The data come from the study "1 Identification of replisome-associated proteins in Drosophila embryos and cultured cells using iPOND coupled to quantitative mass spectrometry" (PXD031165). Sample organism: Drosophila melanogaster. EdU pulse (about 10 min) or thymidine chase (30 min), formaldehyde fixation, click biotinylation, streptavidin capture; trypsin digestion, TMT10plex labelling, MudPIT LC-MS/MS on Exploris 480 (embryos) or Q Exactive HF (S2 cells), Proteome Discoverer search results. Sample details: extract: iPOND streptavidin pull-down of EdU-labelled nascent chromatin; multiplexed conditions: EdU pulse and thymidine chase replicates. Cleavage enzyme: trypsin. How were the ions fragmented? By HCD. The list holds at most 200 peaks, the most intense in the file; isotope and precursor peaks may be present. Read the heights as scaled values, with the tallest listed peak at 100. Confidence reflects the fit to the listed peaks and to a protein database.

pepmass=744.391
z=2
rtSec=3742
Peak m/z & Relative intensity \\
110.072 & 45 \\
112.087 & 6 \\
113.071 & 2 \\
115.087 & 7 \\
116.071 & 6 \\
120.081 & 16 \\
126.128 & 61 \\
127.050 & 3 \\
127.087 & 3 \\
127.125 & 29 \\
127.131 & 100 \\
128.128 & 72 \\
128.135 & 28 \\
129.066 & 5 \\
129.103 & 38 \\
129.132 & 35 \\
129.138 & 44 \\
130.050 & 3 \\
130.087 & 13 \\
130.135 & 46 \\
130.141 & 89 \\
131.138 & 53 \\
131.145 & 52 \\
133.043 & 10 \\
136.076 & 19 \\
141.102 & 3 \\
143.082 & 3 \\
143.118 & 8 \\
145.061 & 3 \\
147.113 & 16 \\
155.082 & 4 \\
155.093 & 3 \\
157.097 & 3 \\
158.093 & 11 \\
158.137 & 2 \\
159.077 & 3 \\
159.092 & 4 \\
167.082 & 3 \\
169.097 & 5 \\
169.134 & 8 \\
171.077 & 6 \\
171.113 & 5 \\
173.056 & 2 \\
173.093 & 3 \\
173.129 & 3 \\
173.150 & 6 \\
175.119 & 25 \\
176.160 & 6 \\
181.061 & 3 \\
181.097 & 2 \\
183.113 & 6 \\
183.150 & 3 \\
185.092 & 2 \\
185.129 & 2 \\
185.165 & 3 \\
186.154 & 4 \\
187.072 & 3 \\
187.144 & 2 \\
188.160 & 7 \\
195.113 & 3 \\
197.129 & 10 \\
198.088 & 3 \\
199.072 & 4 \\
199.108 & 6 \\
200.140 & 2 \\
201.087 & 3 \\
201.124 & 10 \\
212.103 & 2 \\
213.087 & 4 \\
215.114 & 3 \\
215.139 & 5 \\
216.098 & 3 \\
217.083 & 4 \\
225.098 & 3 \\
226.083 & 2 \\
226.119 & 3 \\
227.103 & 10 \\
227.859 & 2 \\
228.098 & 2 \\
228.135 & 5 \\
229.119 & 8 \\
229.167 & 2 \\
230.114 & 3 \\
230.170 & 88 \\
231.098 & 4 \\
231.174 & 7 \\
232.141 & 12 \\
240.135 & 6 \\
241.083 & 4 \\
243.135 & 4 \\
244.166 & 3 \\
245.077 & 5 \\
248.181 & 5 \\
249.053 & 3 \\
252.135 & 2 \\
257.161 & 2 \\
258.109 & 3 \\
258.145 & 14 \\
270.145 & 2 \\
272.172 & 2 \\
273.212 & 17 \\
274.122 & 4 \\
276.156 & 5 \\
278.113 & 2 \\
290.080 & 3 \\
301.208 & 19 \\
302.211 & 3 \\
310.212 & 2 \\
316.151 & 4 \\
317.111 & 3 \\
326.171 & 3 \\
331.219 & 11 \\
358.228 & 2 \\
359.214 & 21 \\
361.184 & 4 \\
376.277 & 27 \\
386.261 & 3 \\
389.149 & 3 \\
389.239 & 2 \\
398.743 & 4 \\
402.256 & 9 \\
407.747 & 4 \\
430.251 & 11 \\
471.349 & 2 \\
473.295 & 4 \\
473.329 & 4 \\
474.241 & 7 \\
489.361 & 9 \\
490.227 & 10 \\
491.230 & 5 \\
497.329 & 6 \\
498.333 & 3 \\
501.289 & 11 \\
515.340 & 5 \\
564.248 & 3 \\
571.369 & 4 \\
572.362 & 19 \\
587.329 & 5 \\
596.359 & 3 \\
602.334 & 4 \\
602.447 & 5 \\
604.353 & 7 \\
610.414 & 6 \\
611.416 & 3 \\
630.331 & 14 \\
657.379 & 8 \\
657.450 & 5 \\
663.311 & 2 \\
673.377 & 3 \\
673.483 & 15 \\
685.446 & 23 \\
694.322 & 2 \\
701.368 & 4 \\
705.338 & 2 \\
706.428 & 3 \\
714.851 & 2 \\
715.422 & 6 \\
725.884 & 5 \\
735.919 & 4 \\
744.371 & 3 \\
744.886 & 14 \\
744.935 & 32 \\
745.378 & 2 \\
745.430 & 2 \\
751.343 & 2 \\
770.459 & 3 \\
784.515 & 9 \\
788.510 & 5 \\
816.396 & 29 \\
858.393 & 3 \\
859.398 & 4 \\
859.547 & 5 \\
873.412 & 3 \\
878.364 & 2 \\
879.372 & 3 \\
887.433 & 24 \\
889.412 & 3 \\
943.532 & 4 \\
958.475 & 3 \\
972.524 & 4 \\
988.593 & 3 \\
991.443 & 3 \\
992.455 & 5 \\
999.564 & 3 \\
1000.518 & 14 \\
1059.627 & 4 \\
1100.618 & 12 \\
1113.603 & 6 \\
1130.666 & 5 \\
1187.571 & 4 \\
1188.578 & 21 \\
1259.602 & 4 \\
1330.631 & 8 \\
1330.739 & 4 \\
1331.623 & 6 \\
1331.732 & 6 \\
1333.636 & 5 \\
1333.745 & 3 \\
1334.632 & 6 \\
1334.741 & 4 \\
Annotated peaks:
ion	m/z
immonium R-NH3	112.09
reporter ion	126.13
reporter ion	127.13
reporter ion	127.13
reporter ion	128.13
reporter ion	128.14
reporter ion	129.13
reporter ion	129.14
reporter ion	130.14
reporter ion	130.14
reporter ion	131.14
reporter ion	131.15
immonium C(cam)	133.04
y1-NH3	158.09
y1	175.12
y2-NH3	215.11
intact tag	230.17
intact tag isotope	231.17
y2	232.14
a1	273.21
b1	301.21
b1 isotope	302.21
y3	361.18
y4	490.23
y4 isotope	491.23
b3	497.33
b3 isotope	498.33
b4	610.41
b4 isotope	611.42
y7	878.36
y10	1187.57
First choice: [TMT6plex]-APVIC[Carbamidomethyl]LDEEGR
Confidence: fairly confident, 90%
Modifications: a TMT 6/10/11-plex tag on the N-terminus and carbamidomethylation on C5
Chemical formula: C60[13C]4H107N16[15N]O21S
Calculated mass: 1486.7653 Da
Bond coverage: 7 of 10
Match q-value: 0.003
Order taken from the database: P2-V3, C5-D7